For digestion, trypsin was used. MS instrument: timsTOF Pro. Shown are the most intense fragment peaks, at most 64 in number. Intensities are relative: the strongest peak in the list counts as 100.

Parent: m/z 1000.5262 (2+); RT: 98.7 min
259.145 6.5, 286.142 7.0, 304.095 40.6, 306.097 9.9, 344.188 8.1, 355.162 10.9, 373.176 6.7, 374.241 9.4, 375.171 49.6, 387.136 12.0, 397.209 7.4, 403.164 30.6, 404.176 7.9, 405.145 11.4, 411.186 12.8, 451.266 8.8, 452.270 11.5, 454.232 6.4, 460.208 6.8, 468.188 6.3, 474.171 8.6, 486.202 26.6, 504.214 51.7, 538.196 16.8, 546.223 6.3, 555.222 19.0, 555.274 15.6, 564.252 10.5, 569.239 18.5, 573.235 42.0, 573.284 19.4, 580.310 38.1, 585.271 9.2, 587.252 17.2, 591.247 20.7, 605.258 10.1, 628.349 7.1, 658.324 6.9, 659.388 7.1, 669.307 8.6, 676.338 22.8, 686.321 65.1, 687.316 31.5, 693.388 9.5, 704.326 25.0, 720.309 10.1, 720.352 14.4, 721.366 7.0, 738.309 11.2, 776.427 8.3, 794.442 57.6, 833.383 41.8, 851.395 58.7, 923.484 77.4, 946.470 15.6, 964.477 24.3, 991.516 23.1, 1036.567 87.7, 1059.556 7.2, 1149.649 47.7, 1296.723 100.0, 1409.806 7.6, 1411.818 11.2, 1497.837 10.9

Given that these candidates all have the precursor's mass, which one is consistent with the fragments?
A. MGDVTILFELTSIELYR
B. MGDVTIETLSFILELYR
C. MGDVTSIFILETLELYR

Candidate C. Per candidate, the matched b and y ions number 6 for A, 6 for B and 16 for C.

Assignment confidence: confident
Peak annotations:
  451.266 y3
  580.310 y4
  693.388 y5
  794.442 y6
  923.484 y7
  1036.567 y8
  1149.649 y9
  1296.723 y10
  1409.806 y11
  304.095 b3
  403.164 b4
  504.214 b5
  591.247 b6
  704.326 b7
  851.395 b8
  964.477 b9
  776.427 y6-18
  486.202 b5-18
  573.235 b6-18
  686.321 b7-18
  833.383 b8-18
  946.470 b9-18
  1059.556 b10-18
  375.171 a4
  991.516 p-18^2+
  374.241 internal IFI